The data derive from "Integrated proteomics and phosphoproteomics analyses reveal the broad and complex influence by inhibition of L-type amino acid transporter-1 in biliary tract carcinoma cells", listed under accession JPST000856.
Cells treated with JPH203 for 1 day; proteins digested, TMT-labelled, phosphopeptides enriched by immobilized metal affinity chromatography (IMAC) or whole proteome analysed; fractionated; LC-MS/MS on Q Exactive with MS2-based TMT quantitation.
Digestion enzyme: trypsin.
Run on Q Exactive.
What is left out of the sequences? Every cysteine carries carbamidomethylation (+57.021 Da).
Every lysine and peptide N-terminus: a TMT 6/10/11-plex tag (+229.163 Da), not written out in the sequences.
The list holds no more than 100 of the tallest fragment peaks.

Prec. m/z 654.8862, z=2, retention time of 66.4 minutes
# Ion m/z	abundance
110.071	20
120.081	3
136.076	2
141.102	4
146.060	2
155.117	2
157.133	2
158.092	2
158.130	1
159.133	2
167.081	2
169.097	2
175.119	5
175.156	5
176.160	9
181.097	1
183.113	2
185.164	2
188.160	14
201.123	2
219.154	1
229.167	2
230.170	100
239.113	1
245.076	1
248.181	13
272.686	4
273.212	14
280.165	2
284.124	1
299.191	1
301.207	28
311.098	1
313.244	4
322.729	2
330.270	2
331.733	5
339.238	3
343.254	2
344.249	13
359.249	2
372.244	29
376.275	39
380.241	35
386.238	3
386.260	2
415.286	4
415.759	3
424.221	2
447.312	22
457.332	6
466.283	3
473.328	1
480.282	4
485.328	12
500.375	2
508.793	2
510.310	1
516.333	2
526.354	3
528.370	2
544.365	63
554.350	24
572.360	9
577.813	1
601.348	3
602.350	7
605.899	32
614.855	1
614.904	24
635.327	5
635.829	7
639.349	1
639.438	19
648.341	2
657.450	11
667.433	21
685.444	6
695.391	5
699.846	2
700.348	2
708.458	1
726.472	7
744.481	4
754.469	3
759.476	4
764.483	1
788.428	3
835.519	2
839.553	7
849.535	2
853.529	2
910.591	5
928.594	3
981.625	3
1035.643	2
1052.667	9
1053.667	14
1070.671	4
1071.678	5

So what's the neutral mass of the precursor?
1307.758 Da, where the mass equals 2 times (m/z − 1.00728).

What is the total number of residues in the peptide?
It has 8 residues.

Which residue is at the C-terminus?
K = lysine.

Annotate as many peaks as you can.
376.275 y(1) +K, 447.312 y(2) +A, 544.365 y(3) +P, 657.450 y(4) +L, 301.207 b(1) +A, 372.244 b(2) +A, 485.328 b(3) +L, 359.249 y(1)-NH3, 526.354 y(3)-H2O, 639.438 y(4)-H2O, 726.472 y(5)-H3PO4, 839.553 y(6)-H3PO4, 910.591 y(7)-H3PO4, 554.350 b(4)-H3PO4, 667.433 b(5)-H3PO4, 764.483 b(6)-H3PO4, 835.519 b(7)-H3PO4, 273.212 a(1), 344.249 a(2), 457.332 a(3), 605.899 precursor-H3PO4 2+, 141.102 internal PA-CO, 169.097 internal PA, 230.170 intact tag

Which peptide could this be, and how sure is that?
AALS(+79.97)LPAK
Est. probability: 0.99

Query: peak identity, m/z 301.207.
m/z 301.207 is due to b(1), that is, the first residue (A), charge 1+.

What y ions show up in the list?
y1, y2, y3 and y4.

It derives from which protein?
Nucleolar and coiled-body phosphoprotein 1 (NOLC1, Q14978), residues 453 to 460.

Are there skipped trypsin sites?
No missed sites.